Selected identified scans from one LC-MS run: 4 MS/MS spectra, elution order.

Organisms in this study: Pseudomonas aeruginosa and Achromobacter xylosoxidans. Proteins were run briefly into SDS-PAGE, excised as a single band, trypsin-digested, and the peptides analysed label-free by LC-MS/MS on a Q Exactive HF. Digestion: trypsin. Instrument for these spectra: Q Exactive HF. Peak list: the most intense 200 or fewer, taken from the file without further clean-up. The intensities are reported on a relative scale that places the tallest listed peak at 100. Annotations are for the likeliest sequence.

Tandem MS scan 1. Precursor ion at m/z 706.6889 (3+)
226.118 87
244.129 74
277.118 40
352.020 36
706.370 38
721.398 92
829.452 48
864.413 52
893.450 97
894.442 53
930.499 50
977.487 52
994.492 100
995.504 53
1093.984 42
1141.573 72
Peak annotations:
y6+ 721.398
y8+ 893.450
y9+ 994.492
y10+ 1141.573
b2+ 244.129
b8+ 864.413
b9+ 977.487
y8-CH4SO+ 829.452
y9-CH4SO+ 930.499
b2-H2O+ 226.118
int(FE) 277.118
y9+ isotope 995.504
Peptide call: DKFESVSALFTGDTGLM(+15.99)KR (confidence 90%)
Matched intensity: 83%
Bond coverage: 6 of 18
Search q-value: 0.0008

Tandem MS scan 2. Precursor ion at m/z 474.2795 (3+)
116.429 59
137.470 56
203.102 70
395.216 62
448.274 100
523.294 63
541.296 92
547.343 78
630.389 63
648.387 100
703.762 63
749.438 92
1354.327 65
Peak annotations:
y4+ 448.274
y5+ 547.343
y6+ 648.387
y7+ 749.438
b2+ 203.102
b6-H2O+ 541.296
Peptide call: TTLTAAITTVLSTK (confidence 90%)
Matched intensity: 55%
Bond coverage: 5 of 13
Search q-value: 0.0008
Protein's organism: Alcaligenes xylosoxydans

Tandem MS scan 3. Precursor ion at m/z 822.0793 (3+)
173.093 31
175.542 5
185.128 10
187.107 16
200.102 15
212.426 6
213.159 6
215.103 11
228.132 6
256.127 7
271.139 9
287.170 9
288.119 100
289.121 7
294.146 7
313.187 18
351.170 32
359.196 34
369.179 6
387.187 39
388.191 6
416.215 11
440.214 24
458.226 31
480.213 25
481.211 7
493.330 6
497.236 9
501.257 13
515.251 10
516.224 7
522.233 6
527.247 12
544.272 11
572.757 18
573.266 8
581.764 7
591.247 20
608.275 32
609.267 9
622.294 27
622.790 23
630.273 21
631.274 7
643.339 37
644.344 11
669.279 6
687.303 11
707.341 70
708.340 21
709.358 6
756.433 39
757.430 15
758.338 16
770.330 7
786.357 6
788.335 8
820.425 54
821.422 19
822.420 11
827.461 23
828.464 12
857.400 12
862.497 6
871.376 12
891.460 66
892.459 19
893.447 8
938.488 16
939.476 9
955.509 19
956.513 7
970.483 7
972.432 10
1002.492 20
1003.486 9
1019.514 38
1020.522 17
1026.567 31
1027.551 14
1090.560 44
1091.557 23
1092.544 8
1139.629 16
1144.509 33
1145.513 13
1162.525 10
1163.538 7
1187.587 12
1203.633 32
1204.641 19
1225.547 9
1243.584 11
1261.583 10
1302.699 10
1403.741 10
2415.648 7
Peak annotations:
y2+ 294.146
y3+ 351.170
y4+ 480.213
y5+ 608.275
y6+ 707.341
y7+ 820.425
y8+ 891.460
y9+ 1019.514
y10+ 1090.560
y11+ 1203.633
y12+ 1302.699
y13+ 1403.741
b2+ 173.093
b3+ 288.119
b4+ 387.187
b5+ 458.226
b6+ 515.251
b7+ 630.273
b8+ 687.303
b9+ 788.335
b13+ 1162.525
b14+ 1261.583
y3-CH4SO+ 287.170
y4-CH4SO+ 416.215
y5-CH4SO+ 544.272
y5-NH3+ 591.247
y8-CH4SO+ 827.461
y9-NH3+ 1002.492
y9-H2O++ 501.257
y12-NH3++ 643.339
b4-H2O+ 369.179
b5-H2O+ 440.214
b6-H2O+ 497.236
b8-H2O+ 669.279
b9-H2O+ 770.330
b10-H2O+ 871.376
b11-H2O+ 972.432
b13-H2O+ 1144.509
b14-H2O+ 1243.584
int(LA) 185.128
int(DV-CO) 187.107
int(AQ) 200.102
int(VL) 213.159
int(DV) 215.103
int(VQ) 228.132
int(AQA) 271.139
int(LAQ) 313.187
b3+ isotope 289.121
b4+ isotope 388.191
b7+ isotope 631.274
y6+ isotope 708.340
y7+ isotope 821.422
y7+ 2nd isotope 822.420
y8-CH4SO+ isotope 828.464
y8+ isotope 892.459
y9+ isotope 1020.522
y10+ isotope 1091.557
b13-H2O+ isotope 1145.513
b13+ isotope 1163.538
y11+ isotope 1204.641
Peptide call: TADVAGDGTTTATVLAQAIVQEGM(+15.99)K (confidence 99%)
Matched intensity: 72%
Bond coverage: 20 of 24
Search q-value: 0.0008
Protein's organism: Alcaligenes xylosoxydans

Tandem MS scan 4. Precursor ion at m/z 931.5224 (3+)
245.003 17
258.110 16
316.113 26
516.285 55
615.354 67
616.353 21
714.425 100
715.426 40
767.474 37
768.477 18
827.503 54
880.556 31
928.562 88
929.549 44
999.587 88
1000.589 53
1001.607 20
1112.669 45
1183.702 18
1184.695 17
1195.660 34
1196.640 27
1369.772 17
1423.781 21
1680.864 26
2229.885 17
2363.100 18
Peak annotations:
y4+ 516.285
y5+ 615.354
y6+ 714.425
y7+ 827.503
y8+ 928.562
y9+ 999.587
y10+ 1112.669
y11+ 1183.702
y13+ 1369.772
b7+ 767.474
b8+ 880.556
b11+ 1195.660
b13+ 1423.781
b16+ 1680.864
int(AED) 316.113
y5+ isotope 616.353
y6+ isotope 715.426
b7+ isotope 768.477
y9+ isotope 1000.589
y11+ isotope 1184.695
Peptide call: SSRPLLIIAEDVEGEALATLVVNNIR (confidence 90%)
Matched intensity: 84%
Bond coverage: 12 of 25
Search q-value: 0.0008
Protein's organism: Alcaligenes xylosoxydans